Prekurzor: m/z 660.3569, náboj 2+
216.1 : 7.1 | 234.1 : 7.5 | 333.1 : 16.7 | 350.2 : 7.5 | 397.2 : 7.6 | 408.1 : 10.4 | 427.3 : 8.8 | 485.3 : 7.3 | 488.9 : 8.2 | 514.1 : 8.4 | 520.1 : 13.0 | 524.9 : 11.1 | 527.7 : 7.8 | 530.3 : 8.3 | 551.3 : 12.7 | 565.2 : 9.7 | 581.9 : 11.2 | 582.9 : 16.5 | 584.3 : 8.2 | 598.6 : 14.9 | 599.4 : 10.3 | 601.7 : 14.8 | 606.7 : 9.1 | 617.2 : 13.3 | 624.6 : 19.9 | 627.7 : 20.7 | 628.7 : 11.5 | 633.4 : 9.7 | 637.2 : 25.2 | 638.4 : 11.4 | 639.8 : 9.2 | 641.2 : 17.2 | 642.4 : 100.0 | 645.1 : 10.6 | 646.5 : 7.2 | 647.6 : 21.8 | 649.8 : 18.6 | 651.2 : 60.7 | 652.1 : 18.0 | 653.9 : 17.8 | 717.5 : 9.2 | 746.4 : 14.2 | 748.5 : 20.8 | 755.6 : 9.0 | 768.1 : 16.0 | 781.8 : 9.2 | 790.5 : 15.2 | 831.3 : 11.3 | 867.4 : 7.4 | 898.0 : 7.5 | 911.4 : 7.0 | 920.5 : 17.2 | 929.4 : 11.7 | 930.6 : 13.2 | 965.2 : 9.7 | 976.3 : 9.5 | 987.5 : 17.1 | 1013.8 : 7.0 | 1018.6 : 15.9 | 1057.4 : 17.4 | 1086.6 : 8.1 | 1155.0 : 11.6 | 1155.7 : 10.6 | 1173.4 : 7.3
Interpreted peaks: 234.1 y2 +SK, 333.1 y3 +V, 790.5 y8, 1018.6 y10 +VE, 530.3 b5, 930.6 b9, 987.5 b10 +G, 1086.6 b11 +V, 216.1 y2-H2O, 641.2 b6-H2O, 651.2 precursor-H2O++
Match: VTTVEEATVGVSK - near certain
Theoretical neutral mass: 1318.6980 Da; Mass error: +0.9 ppm; Matched intensity: 20%; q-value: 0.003; Protein match: 3-oxoacyl-[acyl-carrier-protein] reductase (KP509_14G057000, A0A8T2TC01); Protein positions: 69-81; Species: Ceratopteris richardii; Neutral mass: 1318.699 Da; Termini: one end was not made by the enzyme; Order not fixed by the main ion series: V1-T3, V4-E5, E6-V9, S12-K13

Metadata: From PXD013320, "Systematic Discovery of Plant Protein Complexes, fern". Sampled organism(s): Ceratopteris richardii. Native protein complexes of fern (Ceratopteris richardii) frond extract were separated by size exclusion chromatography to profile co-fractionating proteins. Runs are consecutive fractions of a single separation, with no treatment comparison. The proteins underwent trypsin digestion. Data were collected on Orbitrap Fusion. Low-resolution MS/MS; allow 0.5 m/z on fragment masses.